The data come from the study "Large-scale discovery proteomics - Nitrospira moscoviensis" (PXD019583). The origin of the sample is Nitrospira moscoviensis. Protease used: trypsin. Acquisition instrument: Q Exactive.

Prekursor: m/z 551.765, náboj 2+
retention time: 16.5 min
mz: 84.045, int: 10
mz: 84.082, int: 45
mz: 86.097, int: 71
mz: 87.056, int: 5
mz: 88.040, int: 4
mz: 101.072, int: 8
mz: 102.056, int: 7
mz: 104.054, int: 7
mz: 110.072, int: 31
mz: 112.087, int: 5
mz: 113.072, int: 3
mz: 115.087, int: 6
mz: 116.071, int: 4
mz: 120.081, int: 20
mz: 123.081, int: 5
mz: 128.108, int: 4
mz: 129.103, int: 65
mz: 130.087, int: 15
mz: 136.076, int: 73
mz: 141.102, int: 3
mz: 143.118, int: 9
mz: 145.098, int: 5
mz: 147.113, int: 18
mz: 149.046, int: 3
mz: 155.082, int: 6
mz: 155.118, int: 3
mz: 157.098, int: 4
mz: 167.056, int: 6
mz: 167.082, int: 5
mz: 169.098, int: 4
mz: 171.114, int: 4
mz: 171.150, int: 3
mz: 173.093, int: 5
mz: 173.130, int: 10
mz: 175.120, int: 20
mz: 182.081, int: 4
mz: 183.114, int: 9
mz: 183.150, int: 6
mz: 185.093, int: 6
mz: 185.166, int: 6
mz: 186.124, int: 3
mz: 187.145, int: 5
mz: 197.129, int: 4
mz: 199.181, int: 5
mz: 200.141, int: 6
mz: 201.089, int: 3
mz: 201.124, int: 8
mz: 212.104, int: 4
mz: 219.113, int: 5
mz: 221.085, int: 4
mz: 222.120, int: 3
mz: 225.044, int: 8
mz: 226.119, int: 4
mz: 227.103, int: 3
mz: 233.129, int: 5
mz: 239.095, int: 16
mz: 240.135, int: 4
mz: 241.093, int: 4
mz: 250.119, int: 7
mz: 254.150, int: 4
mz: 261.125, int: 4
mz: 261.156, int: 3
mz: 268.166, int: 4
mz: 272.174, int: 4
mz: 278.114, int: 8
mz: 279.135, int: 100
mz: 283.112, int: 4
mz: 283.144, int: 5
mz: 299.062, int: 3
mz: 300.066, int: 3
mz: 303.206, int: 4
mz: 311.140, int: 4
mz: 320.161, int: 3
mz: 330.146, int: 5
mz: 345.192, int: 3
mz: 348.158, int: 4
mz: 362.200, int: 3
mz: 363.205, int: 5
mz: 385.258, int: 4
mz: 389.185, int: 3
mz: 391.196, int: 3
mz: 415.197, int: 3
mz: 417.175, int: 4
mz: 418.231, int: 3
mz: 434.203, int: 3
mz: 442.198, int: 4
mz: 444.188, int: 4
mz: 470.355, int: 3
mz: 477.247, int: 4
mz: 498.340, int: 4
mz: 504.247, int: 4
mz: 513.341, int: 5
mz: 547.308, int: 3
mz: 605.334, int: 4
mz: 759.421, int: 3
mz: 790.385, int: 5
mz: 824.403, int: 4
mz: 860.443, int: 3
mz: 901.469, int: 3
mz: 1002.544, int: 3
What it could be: {"AKYNPSYPY": "99%"}
Formula: C53H71N11O15 | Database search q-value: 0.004 | Precursor neutral mass: 1101.515 Da
Matched peaks: imm K-17 = 84.082, imm N = 87.056, imm Y = 136.076, y1 = 182.081, b2-17 = 183.114, b2 = 200.141, y2-18 = 261.125, y2 = 279.135, int(PSY-18) = 330.146, b3-18 = 345.192, int(PSY) = 348.158, b3 = 363.205, y3 = 442.198, b4 = 477.247, b7 = 824.403